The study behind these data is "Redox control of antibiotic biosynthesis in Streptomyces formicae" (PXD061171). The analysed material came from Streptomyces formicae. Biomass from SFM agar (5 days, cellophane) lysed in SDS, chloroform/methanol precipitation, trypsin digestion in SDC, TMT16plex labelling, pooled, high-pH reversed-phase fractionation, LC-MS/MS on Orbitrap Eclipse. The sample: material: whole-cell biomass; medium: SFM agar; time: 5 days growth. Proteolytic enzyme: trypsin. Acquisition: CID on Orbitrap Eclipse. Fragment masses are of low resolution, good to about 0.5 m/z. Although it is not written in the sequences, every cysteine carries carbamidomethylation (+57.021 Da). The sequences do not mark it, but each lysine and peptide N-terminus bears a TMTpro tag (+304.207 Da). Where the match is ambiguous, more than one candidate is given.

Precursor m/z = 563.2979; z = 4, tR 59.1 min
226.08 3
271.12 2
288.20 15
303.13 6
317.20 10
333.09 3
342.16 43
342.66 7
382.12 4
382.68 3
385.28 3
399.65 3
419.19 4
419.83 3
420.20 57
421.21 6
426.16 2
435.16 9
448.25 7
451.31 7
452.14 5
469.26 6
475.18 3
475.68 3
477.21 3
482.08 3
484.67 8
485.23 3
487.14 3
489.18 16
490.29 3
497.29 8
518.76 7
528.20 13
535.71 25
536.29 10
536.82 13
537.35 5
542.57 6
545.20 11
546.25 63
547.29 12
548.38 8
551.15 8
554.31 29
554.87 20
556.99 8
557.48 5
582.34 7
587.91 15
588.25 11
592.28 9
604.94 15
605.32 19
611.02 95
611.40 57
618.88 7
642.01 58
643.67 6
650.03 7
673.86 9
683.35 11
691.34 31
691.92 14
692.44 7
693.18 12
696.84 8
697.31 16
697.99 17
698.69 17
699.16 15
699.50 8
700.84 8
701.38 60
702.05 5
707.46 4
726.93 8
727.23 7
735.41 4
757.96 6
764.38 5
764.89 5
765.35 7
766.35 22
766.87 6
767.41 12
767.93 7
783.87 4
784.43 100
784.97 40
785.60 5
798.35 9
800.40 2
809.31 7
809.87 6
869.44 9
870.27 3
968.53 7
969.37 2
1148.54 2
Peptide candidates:
1. DGRPQPDLVVADHGWAGR [99%]
Chemical formula: C92[13C]7H153N29[15N]2O29
Calculated monoisotopic mass: 2249.1626 Da
Precursor error: -0.0 ppm
Intensity explained: 50%
From protein: Phosphatase (KY5_2911, A0A291Q8A0)
Organism: Streptomyces formicae
Fragment matches:
784.43 → b12++
611.02 → y17+++
546.25 → y5+
642.01 → b9++
420.20 → b1+
342.16 → y6++
691.34 → b10++
535.71 → b7++
605.32 → a3+
489.18 → y4+
697.31 → y13++
528.20 → y5-H2O+
547.29 → y5+ isotope
683.35 → y6+
588.25 → b14+++
317.20 → b3++
592.28 → b8++ or y16+++
869.44 → y8+
673.86 → b16+++
798.35 → y7+
435.16 → y8++
726.93 → b11++
484.67 → y9++
968.53 → y9+
303.13 → y3+
421.21 → b1+ isotope
490.29 → y4+ isotope
477.21 → b2+
870.27 → y8+ isotope
969.37 → y9+ isotope